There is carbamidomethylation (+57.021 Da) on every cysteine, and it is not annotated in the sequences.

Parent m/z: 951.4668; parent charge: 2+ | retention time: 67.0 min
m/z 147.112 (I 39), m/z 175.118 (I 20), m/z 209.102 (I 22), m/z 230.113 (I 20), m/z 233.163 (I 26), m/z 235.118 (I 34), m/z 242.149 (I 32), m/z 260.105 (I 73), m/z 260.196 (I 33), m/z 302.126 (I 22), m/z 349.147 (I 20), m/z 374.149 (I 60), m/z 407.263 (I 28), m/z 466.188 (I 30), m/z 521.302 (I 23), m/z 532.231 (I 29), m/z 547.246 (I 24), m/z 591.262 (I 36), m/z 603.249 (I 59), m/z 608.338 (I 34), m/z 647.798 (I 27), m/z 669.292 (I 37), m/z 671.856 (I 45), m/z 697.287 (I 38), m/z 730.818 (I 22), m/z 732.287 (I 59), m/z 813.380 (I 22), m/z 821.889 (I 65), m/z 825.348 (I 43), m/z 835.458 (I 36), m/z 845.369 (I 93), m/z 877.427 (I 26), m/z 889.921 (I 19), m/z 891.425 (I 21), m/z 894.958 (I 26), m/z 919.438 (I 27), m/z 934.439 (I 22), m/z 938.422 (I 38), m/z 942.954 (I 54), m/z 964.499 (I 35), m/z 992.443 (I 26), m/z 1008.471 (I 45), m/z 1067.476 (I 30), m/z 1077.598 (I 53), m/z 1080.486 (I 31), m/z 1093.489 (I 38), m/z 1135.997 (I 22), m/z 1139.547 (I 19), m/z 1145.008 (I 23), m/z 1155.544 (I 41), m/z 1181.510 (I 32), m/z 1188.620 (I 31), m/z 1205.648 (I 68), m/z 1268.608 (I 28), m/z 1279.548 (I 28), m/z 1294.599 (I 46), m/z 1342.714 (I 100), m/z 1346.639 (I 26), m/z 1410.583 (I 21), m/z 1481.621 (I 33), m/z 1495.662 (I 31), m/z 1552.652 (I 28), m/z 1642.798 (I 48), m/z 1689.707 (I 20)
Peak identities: 147.112: y1, 260.196: y2, 407.263: y3, 521.302: y4, 608.338: y5, 835.458: y7, 964.499: y8, 1077.598: y9, 1205.648: y10, 1342.714: y11, 671.856: y11^2, 260.105: b2, 374.149: b3, 697.287: b5, 825.348: b6, 938.422: b7, 1067.476: b8, 1181.510: b9, 591.262: b9^2, 1294.599: b10, 647.798: b10^2, 1495.662: b12, 821.889: b13^2, 1188.620: y10-17, 877.427: y14-17^2, 669.292: a5, 942.954: p-17^2, 242.149: int. QL, 349.147: int. SNF
Assignment: MQNWHQLENLSNFIK - almost certain, 99%
Modifications: none
Elemental formula: C85H128N24O24S
Theoretical neutral mass: 1900.9254 Da
Matched intensity: 53%
Bond coverage: 13 of 14
Organism: Homo sapiens
Neutral mass: 1900.919 Da

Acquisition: Sample source (organism): Homo sapiens. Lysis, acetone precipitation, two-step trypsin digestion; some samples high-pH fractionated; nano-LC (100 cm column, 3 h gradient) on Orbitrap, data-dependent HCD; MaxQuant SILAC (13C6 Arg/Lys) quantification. Experimental condition: strain: HCA2-hTert; material: primary fibroblasts; genotype: ATG7 knockout; treatment: heavy SILAC labeling (13C6 Arg, 13C6 Lys); time: 2 days of labeling; medium: SILAC MEM with 15% dialyzed FBS; setting: confluent quiescent culture. Fragmented by HCD.